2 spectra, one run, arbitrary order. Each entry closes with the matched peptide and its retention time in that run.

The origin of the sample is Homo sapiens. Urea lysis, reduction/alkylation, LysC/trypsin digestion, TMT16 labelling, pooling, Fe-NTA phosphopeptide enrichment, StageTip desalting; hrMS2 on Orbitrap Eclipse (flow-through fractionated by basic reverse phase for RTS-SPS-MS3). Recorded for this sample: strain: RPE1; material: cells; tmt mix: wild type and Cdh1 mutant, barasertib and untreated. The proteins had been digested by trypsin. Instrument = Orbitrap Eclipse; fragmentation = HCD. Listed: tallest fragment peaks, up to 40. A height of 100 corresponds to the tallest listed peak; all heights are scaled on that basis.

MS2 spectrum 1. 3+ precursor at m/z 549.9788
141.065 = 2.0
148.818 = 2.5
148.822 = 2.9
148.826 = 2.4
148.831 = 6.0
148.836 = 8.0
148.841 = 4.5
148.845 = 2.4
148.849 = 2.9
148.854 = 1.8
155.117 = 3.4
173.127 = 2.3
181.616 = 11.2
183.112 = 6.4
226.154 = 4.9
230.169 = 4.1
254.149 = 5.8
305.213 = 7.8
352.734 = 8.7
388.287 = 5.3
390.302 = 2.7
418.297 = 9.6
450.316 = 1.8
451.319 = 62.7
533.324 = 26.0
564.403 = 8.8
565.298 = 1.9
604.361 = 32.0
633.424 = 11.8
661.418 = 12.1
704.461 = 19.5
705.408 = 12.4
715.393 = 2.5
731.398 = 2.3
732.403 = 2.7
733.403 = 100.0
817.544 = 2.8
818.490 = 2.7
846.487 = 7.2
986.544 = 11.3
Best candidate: [TMTpro]-IDAEIAS[Phospho]LK[TMTpro] (99%)
Explained peaks:
141.065 = 2.0 = ?
148.818 = 2.5 = ?
148.822 = 2.9 = ?
148.826 = 2.4 = ?
148.831 = 6.0 = ?
148.836 = 8.0 = ?
148.841 = 4.5 = ?
148.845 = 2.4 = ?
148.849 = 2.9 = ?
148.854 = 1.8 = ?
155.117 = 3.4 = ?
173.127 = 2.3 = ?
181.616 = 11.2 = ?
183.112 = 6.4 = ?
226.154 = 4.9 = ?
230.169 = 4.1 = ?
254.149 = 5.8 = ?
305.213 = 7.8 = tag ion
352.734 = 8.7 = y_4-H3PO4++
388.287 = 5.3 = ?
390.302 = 2.7 = a_1
418.297 = 9.6 = b_1
450.316 = 1.8 = ?
451.319 = 62.7 = y_1
533.324 = 26.0 = b_2
564.403 = 8.8 = y_2
565.298 = 1.9 = ?
604.361 = 32.0 = b_3
633.424 = 11.8 = y_3-H3PO4
661.418 = 12.1 = ?
704.461 = 19.5 = y_4-H3PO4
705.408 = 12.4 = a_4
715.393 = 2.5 = b_4-H2O
731.398 = 2.3 = y_3
732.403 = 2.7 = ?
733.403 = 100.0 = b_4
817.544 = 2.8 = y_5-H3PO4
818.490 = 2.7 = a_5
846.487 = 7.2 = b_5
986.544 = 11.3 = b_7-H3PO4
Elution time: 71.0 minutes

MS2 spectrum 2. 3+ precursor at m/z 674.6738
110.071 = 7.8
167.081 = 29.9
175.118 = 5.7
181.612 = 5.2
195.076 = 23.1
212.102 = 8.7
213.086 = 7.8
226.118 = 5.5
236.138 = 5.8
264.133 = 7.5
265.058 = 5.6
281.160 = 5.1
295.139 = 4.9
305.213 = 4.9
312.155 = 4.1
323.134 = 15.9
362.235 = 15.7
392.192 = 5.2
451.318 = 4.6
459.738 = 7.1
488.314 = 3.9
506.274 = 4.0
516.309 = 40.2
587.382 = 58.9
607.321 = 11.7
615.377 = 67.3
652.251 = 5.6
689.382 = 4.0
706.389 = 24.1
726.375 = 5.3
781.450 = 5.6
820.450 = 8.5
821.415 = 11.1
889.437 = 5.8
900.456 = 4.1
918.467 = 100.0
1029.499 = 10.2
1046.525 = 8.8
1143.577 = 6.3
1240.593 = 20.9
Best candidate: [TMTpro]-GPGVPS[Phospho]PQPDVTMLSR (99%)
Explained peaks:
110.071 = 7.8 = ?
167.081 = 29.9 = ?
175.118 = 5.7 = y_1
181.612 = 5.2 = ?
195.076 = 23.1 = ?
212.102 = 8.7 = ?
213.086 = 7.8 = internal-PD
226.118 = 5.5 = internal-PQ
236.138 = 5.8 = ?
264.133 = 7.5 = ?
265.058 = 5.6 = internal-PS[Phospho]
281.160 = 5.1 = ?
295.139 = 4.9 = ?
305.213 = 4.9 = tag ion
312.155 = 4.1 = internal-PDV
323.134 = 15.9 = ?
362.235 = 15.7 = b_1
392.192 = 5.2 = ?
451.318 = 4.6 = ?
459.738 = 7.1 = y_8++
488.314 = 3.9 = a_3
506.274 = 4.0 = y_4
516.309 = 40.2 = b_3
587.382 = 58.9 = a_4
607.321 = 11.7 = y_5
615.377 = 67.3 = b_4
652.251 = 5.6 = ?
689.382 = 4.0 = ?
706.389 = 24.1 = y_6
726.375 = 5.3 = ?
781.450 = 5.6 = b_6-H3PO4
820.450 = 8.5 = ?
821.415 = 11.1 = y_7
889.437 = 5.8 = ?
900.456 = 4.1 = y_8-H2O
918.467 = 100.0 = y_8
1029.499 = 10.2 = y_9-NH3
1046.525 = 8.8 = y_9
1143.577 = 6.3 = y_10
1240.593 = 20.9 = ?
Elution time: 59.2 minutes